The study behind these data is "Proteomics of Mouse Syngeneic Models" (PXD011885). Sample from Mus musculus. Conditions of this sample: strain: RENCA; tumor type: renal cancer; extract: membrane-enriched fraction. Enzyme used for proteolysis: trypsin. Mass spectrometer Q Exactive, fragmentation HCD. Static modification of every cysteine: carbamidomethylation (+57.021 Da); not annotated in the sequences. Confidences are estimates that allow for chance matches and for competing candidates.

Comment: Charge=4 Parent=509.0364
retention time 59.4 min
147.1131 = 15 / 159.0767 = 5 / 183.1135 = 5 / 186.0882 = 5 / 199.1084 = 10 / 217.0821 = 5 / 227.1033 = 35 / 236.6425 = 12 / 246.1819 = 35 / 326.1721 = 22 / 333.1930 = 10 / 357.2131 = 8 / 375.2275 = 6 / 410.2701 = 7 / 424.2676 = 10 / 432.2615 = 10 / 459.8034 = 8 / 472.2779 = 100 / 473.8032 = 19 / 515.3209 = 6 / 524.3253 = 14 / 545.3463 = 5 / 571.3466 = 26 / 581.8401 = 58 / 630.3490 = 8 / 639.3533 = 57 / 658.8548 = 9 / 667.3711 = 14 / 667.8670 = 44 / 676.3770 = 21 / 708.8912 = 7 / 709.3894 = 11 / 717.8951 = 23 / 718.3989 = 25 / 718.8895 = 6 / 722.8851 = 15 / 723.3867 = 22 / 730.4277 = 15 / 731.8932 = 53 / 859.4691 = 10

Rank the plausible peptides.
RPLRPQVVTDDGQVPEVK (prob. 99%)

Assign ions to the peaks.
y1 147.1131
int GQ 186.0882
int PE-CO 199.1084
int TD 217.0821
int PE 227.1033
y4++ 236.6425
y2 246.1819
int VPE 326.1721
y3-H2O 357.2131
y3 375.2275
b7++ 424.2676
y4 472.2779
b8++ 473.8032
b9-H2O++ 515.3209
b9++ 524.3253
y5 571.3466
b10++ 581.8401
b11-H2O++ 630.3490
b11++ 639.3533
b12-H2O++ 658.8548
b12++ 667.8670
b13-H2O++ 722.8851
b13-NH3++ 723.3867
b13++ 731.8932

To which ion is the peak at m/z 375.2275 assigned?
It is y3 at m/z 375.2275: the last 3 residues (EVK), charge 1+.

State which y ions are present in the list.
y1, y2, y3, y4 and y5.